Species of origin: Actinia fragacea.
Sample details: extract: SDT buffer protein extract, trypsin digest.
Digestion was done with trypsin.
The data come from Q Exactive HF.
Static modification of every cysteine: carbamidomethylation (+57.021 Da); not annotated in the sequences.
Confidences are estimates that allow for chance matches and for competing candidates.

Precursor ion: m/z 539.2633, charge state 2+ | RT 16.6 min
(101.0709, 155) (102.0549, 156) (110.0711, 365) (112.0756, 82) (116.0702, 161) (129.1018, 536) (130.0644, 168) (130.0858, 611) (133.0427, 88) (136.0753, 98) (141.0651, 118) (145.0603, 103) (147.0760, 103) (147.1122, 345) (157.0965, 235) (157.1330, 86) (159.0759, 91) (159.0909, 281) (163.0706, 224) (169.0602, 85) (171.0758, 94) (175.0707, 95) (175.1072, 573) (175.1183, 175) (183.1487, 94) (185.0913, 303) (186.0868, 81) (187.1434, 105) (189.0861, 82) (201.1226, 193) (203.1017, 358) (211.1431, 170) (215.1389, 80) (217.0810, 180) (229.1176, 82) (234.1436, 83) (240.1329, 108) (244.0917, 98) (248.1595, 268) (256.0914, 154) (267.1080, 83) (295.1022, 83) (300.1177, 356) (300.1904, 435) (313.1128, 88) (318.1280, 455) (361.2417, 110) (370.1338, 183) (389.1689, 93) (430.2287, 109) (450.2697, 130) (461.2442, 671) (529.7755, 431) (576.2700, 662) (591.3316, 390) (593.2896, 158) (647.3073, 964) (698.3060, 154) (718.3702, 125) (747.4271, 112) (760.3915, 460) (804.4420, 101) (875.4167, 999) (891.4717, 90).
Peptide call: TTDLADATNR
Confidence in the match: 99%
Mods: none
Formula: C42H72N14O19
Calculated mass: 1076.5098 Da
Intensity explained: 44%
Cleavages seen: 6 of 9
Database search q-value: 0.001
Source protein: Beta-hexosaminidase (LOC116287940, A0A6P8HD84)
Measured neutral mass: 1076.512 Da
Order not fixed by the main ion series: A7-N9
Ion assignments:
* 175.1072 = a2+
* 175.1183 = y1+
* 185.0913 = b2-H2O+
* 189.0861 = TD-CO internal
* 201.1226 = DL-CO internal
* 203.1017 = b2+
* 217.0810 = TD internal
* 229.1176 = DL internal
* 300.1177 = b3-H2O+
* 318.1280 = b3+
* 461.2442 = y4+
* 576.2700 = y5+
* 647.3073 = y6+
* 760.3915 = y7+
* 875.4167 = y8+